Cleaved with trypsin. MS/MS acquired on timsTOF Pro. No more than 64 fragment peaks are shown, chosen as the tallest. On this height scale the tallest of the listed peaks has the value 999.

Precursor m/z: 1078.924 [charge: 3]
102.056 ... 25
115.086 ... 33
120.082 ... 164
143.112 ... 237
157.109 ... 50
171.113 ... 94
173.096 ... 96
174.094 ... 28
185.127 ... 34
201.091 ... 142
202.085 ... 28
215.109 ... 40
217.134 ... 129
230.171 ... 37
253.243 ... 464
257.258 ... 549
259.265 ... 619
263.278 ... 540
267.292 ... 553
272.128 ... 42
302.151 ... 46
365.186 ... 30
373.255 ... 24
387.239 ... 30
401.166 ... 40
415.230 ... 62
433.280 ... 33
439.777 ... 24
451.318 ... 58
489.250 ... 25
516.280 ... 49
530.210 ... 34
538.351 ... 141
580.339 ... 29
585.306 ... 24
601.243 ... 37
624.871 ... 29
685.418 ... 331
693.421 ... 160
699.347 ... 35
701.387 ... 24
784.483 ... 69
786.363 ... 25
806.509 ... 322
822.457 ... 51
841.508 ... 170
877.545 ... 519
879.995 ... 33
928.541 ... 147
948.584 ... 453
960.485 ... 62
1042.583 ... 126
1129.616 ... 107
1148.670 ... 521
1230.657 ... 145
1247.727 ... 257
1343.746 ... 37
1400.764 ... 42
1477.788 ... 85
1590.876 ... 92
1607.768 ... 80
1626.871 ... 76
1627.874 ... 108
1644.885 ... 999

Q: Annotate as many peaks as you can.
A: 451.318 = y(1) +K(+304.21); 538.351 = y(2) +S; 685.418 = y(3) +F; 784.483 = y(4) +V; 841.508 = y(5) +G; 928.541 = y(6) +S; 1042.583 = y(7) +N; 1129.616 = y(8) +S; 1230.657 = y(9) +T; 1343.746 = y(10) +I; 1400.764 = y(11) +G; 1644.885 = y(13) +PF; 580.339 = b(2) +(+304.21)-QF; 693.421 = b(3) +L; 806.509 = b(4) +L; 877.545 = b(5) +A; 948.584 = b(6) +A; 1148.670 = b(8) +EA; 1247.727 = b(9) +V; 1477.788 = b(11) +DD; 1590.876 = b(12) +I; 1626.871 = y(13)-H2O; 1627.874 = y(13)-NH3; 171.113 = internal AV; 185.127 = internal LA; 302.151 = internal PFG; 401.166 = internal AVDD; 415.230 = internal IPFG; 516.280 = internal PFGIT; 102.056 = imm. E; 120.082 = imm. F

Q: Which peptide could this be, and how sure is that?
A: (+304.21)-QFLLAAEAVDDIPFGITSNSGVFSK(+304.21), 99%

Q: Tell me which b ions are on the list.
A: b2, b3, b4, b5, b6, b8, b9, b11 and b12.

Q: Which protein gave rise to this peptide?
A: Protein disulfide-isomerase (P4HB, Q8R4U2), residues 173 to 197 (other genes whose proteins hold it: 2).

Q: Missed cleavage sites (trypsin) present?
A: No site was missed.